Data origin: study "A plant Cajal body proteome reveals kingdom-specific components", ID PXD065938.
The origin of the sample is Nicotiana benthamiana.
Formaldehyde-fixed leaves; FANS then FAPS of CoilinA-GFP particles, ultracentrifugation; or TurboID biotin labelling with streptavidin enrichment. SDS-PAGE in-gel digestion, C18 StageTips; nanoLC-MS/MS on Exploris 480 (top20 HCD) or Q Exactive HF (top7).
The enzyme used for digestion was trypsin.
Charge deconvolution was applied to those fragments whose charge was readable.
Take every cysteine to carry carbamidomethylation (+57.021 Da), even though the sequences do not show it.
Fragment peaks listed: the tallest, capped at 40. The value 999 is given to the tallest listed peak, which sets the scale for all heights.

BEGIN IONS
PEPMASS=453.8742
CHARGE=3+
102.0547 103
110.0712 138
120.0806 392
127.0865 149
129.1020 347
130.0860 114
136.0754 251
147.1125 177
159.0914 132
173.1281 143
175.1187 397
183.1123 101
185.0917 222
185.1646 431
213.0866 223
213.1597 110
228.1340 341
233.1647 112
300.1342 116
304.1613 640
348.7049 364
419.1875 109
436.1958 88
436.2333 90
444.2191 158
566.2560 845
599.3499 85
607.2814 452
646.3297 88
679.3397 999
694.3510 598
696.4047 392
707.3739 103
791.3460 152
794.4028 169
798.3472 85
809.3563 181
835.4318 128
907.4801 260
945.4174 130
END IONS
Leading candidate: VWEFDQDHQR (confidence 75%)
Annotation:
m/z 102.0547: E immonium
m/z 110.0712: H immonium
m/z 120.0806: F immonium
m/z 159.0914: W immonium
m/z 175.1187: y(1)
m/z 798.3472: y(6)
m/z 945.4174: y(7)